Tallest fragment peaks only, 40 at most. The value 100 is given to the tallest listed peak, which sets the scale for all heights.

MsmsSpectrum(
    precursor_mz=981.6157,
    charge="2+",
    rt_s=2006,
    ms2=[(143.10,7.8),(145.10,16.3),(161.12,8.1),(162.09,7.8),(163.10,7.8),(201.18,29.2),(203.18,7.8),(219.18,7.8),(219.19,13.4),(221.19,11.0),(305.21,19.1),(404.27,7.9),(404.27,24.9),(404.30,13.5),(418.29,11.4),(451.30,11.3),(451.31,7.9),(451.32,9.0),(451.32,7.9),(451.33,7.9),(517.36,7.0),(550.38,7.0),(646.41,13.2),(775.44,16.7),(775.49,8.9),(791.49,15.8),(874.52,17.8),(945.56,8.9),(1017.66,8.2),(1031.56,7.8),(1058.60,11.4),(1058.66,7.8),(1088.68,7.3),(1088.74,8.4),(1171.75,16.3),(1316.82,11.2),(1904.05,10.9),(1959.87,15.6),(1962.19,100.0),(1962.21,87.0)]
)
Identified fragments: y4 = 791.49, y6 = 1017.66, y9 = 1316.82, b1 = 404.27, b2 = 517.36, b3 = 646.41, b4 = 775.44, b5 = 874.52, b6 = 945.56, b7 = 1058.66, precursor = 1962.21, tag ion = 305.21
Shortlist:
- (+304.21)-VLEEVALIPSK(+304.21)R [99%]
Modifications: an iTRAQ 8-plex tag on the N-terminus and an iTRAQ 8-plex tag on K11
Mass error: +1.7 ppm
Share of listed intensity explained: 38%
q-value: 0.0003
Neutral mass: 1961.217 Da

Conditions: The sample was sourced from Arachis hypogaea. The sample was digested using trypsin. MS/MS acquired on TripleTOF 5600.